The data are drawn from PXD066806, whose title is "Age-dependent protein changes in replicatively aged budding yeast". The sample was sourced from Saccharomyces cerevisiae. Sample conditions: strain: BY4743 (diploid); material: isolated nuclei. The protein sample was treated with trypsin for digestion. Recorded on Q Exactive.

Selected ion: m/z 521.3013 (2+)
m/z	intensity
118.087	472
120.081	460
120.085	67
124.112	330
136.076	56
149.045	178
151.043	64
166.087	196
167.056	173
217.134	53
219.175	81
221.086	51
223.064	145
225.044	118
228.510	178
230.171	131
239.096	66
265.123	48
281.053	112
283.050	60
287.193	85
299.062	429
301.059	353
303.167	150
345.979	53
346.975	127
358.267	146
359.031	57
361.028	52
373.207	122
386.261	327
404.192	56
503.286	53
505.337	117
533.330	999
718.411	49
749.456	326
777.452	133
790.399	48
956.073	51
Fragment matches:
166.087: y1 +F
287.193: b1 +[TMT6plex]-G
386.261: b2 +V
533.330: b3 +F
777.452: b5 +PF
358.267: a2
505.337: a3
749.456: a5
120.081: immonium F
230.171: cleaved tag
First choice: [TMT6plex]-GVFPFVF - probable, 95%
Protein: Pyruvate kinase 1 (CDC19, P00549) | Neutral mass: 1040.588 Da | Order not shown by the fragments: P4-F5